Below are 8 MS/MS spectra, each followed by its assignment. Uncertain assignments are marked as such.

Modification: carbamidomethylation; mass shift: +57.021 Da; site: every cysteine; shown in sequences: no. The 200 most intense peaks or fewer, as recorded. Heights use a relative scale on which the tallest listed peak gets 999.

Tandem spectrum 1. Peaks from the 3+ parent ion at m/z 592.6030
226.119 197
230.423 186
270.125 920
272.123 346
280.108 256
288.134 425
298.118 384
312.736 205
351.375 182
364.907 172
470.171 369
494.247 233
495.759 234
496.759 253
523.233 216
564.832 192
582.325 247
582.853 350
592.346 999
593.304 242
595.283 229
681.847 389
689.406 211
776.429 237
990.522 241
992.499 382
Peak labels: nothing assigned
Rank 1: not identified

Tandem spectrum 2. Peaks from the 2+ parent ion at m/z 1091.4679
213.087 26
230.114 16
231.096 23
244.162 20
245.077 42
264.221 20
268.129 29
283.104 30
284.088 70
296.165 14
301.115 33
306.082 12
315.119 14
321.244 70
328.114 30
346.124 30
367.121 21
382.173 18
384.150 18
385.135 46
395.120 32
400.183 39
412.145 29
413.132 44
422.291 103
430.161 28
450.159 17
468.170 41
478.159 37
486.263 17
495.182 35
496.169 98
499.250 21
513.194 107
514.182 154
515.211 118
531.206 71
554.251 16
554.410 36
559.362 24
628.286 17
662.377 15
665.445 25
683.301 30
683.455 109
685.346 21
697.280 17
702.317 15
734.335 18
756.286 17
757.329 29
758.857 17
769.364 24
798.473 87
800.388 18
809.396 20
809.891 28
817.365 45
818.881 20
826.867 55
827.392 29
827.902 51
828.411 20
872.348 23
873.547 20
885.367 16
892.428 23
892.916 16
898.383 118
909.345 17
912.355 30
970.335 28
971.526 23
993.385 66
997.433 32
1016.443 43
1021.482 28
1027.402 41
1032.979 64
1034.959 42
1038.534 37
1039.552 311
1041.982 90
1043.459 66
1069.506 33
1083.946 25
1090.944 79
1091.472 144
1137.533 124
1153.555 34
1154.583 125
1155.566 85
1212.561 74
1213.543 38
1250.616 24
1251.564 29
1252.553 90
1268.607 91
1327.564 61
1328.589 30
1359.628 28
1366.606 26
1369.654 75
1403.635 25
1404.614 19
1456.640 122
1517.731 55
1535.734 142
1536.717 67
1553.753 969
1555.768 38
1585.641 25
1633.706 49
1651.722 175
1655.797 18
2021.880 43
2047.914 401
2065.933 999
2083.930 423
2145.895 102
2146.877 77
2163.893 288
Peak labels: nothing assigned
Rank 1: no confident match

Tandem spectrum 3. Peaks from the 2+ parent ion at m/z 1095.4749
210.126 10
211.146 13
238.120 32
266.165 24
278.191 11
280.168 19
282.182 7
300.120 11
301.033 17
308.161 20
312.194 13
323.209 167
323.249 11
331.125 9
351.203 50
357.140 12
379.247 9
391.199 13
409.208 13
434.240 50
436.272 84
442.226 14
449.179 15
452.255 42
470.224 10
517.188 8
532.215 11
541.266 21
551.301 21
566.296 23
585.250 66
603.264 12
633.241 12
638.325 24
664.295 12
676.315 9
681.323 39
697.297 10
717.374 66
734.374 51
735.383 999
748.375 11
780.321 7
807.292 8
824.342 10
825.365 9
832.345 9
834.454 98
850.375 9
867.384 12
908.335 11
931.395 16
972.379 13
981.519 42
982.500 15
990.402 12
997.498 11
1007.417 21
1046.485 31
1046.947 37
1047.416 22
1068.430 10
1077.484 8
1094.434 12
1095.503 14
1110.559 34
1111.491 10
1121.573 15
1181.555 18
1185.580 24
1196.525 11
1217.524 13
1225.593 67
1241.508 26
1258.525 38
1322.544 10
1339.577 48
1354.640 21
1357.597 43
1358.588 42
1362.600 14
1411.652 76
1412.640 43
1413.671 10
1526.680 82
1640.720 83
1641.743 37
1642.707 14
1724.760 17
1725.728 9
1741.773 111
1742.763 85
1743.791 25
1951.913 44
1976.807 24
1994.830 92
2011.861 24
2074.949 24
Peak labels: nothing assigned
Rank 1: unidentified

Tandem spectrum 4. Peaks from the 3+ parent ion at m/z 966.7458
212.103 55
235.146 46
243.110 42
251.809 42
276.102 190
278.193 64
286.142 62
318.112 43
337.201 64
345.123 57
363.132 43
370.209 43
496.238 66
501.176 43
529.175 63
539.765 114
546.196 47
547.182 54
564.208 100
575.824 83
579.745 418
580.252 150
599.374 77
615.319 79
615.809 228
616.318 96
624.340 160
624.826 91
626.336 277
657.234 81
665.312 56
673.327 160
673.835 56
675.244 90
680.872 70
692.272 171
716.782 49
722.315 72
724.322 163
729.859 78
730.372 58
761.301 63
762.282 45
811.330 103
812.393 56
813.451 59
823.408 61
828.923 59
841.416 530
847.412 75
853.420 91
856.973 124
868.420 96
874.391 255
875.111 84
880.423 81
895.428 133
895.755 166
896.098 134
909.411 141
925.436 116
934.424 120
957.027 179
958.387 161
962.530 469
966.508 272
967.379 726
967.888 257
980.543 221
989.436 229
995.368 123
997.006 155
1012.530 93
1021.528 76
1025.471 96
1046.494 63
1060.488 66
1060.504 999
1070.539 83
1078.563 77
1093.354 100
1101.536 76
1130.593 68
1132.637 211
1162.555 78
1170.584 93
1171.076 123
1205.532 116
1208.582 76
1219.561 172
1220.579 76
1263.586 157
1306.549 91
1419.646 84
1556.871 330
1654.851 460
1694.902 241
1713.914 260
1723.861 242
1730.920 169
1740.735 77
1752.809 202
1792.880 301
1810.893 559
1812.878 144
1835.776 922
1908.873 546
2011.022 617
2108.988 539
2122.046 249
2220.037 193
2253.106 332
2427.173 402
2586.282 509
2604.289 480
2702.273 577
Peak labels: nothing assigned
Rank 1: not identified

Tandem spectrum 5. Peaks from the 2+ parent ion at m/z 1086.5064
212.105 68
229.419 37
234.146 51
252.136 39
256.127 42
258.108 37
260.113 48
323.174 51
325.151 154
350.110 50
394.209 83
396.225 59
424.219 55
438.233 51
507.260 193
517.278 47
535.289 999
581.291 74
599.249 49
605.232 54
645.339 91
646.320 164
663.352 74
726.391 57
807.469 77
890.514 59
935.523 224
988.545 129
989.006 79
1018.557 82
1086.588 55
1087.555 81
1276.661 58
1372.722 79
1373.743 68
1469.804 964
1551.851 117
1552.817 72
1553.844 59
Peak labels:
234.146 y2
438.233 y4
535.289 y5
663.352 y6
1018.557 y9
1372.722 y13
1469.804 y14
256.127 b3
517.278 y5-H2O
645.339 y6-H2O
646.320 y6-NH3
726.391 y14-H2O^2
1552.817 y15-H3PO4
325.151 b4-H3PO4
424.219 b5-H3PO4
605.232 b6-H3PO4
252.136 int(PPG)
396.225 int(LQPG)
581.291 int(PPGSLE)
Rank 1: [Acetyl]-AAAS[Phospho]VT[Phospho]PPGSLELLQPGFSK
Reliability: 0.98
Elemental formula: C91H148N22O35P2; Explained intensity: 66%; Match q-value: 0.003; Order taken from the database: A1-A3, S4-T6, P8-L11, E12-L14, G17-F18, S19-K20

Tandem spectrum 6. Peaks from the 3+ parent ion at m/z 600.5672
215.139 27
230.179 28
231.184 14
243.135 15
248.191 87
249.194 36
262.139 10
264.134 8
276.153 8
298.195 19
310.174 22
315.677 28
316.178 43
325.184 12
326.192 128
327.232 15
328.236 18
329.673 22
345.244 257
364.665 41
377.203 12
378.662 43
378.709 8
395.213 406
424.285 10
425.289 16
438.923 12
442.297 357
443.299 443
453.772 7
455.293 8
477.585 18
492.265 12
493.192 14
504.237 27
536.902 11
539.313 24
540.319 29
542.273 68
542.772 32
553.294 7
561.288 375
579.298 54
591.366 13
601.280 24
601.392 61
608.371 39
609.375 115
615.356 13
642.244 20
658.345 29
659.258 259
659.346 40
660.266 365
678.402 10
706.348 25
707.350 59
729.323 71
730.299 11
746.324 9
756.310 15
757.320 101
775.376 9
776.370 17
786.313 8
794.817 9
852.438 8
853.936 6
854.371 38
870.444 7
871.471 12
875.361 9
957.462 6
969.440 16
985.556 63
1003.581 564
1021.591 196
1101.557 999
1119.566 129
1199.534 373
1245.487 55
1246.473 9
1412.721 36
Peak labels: nothing assigned
Rank 1: no peptide assigned

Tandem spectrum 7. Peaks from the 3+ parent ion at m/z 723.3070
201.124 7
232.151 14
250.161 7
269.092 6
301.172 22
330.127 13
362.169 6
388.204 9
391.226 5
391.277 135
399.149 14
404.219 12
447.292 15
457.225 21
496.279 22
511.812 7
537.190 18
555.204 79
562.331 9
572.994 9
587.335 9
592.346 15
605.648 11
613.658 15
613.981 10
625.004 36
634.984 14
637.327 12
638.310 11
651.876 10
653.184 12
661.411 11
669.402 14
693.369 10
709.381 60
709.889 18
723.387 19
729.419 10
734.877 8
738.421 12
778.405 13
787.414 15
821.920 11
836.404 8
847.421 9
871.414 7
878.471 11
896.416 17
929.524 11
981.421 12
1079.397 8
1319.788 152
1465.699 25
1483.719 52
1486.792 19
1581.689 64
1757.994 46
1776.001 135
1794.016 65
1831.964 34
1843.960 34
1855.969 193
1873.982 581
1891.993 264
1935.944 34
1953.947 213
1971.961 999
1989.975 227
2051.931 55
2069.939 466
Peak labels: nothing assigned
Rank 1: unidentified

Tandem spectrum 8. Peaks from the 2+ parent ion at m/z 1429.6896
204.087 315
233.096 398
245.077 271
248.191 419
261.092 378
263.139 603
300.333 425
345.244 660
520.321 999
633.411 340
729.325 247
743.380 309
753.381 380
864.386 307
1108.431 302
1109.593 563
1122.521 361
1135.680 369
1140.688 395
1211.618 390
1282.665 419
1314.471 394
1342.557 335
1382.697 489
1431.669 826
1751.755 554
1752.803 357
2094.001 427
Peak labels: nothing assigned
Rank 1: unknown

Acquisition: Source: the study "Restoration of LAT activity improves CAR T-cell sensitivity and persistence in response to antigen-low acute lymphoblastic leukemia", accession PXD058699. The sample analysed here came from Homo sapiens. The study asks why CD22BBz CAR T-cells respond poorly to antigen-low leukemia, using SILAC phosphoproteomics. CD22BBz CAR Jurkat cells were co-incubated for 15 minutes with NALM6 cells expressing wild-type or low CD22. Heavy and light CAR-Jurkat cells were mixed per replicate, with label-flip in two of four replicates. SDS/TCEP lysis, SP3 digestion with Lys-C/trypsin, TiO2 then Fe-NTA phosphopeptide enrichment, high-pH C18 fractionation into 12 concatenated fractions; SILAC (light/medium/heavy) analysed on Q Exactive HF-X. For digestion, trypsin was used. Mass spectrometer: Q Exactive HF-X. Note that fragments of known charge are reported as if singly charged.